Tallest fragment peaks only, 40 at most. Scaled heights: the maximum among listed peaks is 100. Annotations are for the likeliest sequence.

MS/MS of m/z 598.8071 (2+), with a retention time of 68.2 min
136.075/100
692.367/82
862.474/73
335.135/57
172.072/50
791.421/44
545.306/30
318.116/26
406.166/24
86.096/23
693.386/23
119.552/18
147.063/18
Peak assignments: y5 (545.306) | y6 +F (692.367) | y8 +AV (862.474) | b2 +NG (172.072) | b3 +Y (335.135) | b4 +A (406.166) | immonium L/I (86.096) | immonium Y (136.075)
Ranked matches: {"NGYAVFAGLER": "confident, 99%"}
Formula: C54H81N15O16 | Monoisotopic mass: 1195.5986 Da | Precursor error: +0.9 ppm | Bond coverage: 5 of 10 | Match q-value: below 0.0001 | Stretches of unproven order: N1-G2, A7-R11

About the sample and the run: The study covers Streptococcus pneumoniae TIGR4 and Streptococcus pneumoniae D39. The sample was digested using trypsin. Recorded on Q Exactive HF.